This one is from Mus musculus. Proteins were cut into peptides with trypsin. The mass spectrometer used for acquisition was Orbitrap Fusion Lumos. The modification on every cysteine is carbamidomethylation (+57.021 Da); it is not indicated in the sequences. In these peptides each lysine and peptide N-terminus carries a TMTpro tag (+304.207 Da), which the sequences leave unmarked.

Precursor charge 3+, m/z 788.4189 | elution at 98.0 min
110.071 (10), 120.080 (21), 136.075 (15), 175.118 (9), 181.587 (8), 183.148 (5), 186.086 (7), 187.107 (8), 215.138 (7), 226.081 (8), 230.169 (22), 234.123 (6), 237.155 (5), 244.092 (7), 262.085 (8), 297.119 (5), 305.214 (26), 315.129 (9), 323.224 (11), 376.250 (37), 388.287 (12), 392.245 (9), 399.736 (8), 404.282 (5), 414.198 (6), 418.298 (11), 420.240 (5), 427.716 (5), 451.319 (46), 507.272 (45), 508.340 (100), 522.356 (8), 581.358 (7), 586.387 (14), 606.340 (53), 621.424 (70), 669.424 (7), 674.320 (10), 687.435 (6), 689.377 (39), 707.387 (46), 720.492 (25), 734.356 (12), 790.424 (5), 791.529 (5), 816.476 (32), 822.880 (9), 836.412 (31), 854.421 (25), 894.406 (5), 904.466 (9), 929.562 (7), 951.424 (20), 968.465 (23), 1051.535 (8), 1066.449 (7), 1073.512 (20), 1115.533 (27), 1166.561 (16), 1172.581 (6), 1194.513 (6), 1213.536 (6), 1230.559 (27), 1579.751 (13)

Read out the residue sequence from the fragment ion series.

Precursor neutral mass is 2362.235 Da (m/z 788.4189, charge state 3+).

y ladder from the C-terminus, baseline water + proton = 19.018:
y1 451.319: +432.301 = K(+304.21)
y2 508.340: +57.021 = G
y3 621.424: +113.084 = L/I
y4 720.492: +99.068 = V
y5 791.529: +71.037 = A
Step from the last y ion to MH+: 1571.71 = an open gap

Start at 1.007 (a proton) and follow the b series from the N-terminus:
b1 392.245: +391.238 = S with the terminal +304.21
b2 507.272: +115.027 = D
b3 606.340: +99.068 = V
b4 707.387: +101.047 = T
b5 854.421: +147.034 = M(+15.99)
b6 968.465: +114.044 = N
b7 1115.533: +147.068 = F
b8 1230.559: +115.026 = D

From b 1230.559, y 791.529 and the neutral mass: 342.16 = possibly R + W (order not shown)

Partial sequence: SDVTM[+15.9949]NFD<342.16>AVLGK. I and L are not distinguished.

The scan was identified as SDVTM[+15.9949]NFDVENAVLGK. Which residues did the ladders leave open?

Gap 342.16 -> VEN (342.154)
Whole peptide: calculated 2362.234 Da, measured 2362.235.

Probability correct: 99%
Peak identities: 451.319 (y1), 508.340 (y2), 621.424 (y3), 720.492 (y4), 791.529 (y5), 392.245 (b1), 507.272 (b2), 606.340 (b3), 707.387 (b4), 854.421 (b5), 968.465 (b6), 1115.533 (b7), 1230.559 (b8), 689.377 (b4-H2O), 790.424 (b5-CH4SO), 836.412 (b5-H2O), 904.466 (b6-CH4SO), 1051.535 (b7-CH4SO), 1166.561 (b8-CH4SO), 1213.536 (b8-NH3), 1579.751 (b12-CH4SO), 186.086 (internal NA), 226.081 (internal EN-H2O), 244.092 (internal EN), 262.085 (internal M[+15.9949]N), 297.119 (internal ENA-H2O), 315.129 (internal ENA), 414.198 (internal VENA), 120.080 (immonium F), 305.214 (intact tag)